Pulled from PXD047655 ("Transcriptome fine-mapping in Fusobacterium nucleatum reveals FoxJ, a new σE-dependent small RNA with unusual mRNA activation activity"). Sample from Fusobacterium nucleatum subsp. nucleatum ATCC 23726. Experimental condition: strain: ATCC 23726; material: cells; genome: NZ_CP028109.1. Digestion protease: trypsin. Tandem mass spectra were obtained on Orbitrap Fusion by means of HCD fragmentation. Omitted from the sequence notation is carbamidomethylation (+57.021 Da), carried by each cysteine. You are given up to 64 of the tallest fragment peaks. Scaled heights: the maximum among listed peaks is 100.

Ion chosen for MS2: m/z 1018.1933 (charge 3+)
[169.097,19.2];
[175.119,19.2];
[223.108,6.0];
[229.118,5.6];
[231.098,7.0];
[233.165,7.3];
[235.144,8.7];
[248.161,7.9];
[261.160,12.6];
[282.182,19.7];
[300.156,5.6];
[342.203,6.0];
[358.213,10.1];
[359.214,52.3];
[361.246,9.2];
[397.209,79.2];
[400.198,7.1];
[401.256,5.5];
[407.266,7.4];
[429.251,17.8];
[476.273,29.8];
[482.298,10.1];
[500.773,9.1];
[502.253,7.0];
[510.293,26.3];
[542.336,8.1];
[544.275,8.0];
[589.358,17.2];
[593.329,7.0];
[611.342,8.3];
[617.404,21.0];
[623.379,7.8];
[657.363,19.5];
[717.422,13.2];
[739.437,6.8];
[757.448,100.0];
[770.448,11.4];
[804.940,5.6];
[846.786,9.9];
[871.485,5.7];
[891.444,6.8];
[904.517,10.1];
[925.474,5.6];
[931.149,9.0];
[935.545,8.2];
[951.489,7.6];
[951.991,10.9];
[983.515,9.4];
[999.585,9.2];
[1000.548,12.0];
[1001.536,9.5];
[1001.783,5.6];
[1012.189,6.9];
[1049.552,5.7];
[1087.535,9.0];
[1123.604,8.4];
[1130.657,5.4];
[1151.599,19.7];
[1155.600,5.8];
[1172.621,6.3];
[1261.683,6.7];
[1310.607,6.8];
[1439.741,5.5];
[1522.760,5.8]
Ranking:
1. YVHDNGRLPVPNFSAGGVATPADAALMRR (highly likely, 90%)
Modified residues: none
Chemical formula: C133H210N42O39S
Theoretical neutral mass: 3051.5461 Da
Bonds covered: 8 of 28
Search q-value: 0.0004
Protein: Pyridoxal 5'-phosphate synthase subunit PdxS (pdxS, Q8RDP7)
Position in protein: 186-214
Species: Fusobacterium nucleatum
Assigned peaks:
359.214  y6++
1151.599  b10
175.119  y1
717.422  y6
1000.548  y9
951.991  y19++ M+1
983.515  y9-NH3
500.773  y9++
235.144  a2
1123.604  a10
951.489  y19++
407.266  int LPVP
400.198  b3
1012.189  prec-H2O+++
891.444  b17++
1172.621  y11
1155.600  y11-NH3
1049.552  y21++
1439.741  b28++